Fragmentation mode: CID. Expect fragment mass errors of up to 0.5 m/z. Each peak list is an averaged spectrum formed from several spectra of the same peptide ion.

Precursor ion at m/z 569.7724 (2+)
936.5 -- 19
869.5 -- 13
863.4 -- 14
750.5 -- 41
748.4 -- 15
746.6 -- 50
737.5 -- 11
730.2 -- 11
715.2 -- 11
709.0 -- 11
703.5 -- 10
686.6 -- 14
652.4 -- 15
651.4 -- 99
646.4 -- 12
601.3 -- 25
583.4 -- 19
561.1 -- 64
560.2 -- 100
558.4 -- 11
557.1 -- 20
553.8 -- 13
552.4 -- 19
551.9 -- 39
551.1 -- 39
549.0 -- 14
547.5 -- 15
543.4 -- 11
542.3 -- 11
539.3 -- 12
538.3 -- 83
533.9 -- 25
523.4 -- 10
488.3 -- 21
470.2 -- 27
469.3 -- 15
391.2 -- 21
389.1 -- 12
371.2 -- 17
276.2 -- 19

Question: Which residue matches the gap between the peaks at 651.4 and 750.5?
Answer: The difference is 99.1, which corresponds to valine (V), residue mass 99.1.

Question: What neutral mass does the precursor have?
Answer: Result 1137.530 Da; calc: (m/z − 1.00728) × 2.

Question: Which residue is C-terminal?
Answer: Arginine (R).

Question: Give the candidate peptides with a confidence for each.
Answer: SDGEVLFDTR (prob. 0.99)

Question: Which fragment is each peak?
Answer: 276.2 = y_2, 371.2 = b_4-18, 389.1 = b_4, 391.2 = y_3, 470.2 = b_5-18, 488.3 = b_5, 538.3 = y_4, 539.3 = y_4 13C, 583.4 = b_6-18, 601.3 = b_6, 651.4 = y_5, 652.4 = y_5 13C, 748.4 = b_7, 750.5 = y_6, 863.4 = b_8, 936.5 = y_8

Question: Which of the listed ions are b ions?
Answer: b4, b5, b6, b7 and b8.

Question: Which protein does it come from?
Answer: Alpha-glucosidase (agl1, Q9C0Y4), residues 162 to 171 (shared; other genes: 1).

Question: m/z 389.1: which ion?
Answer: It is b_4 at m/z 389.1: the first 4 residues (SDGE), charge 1+.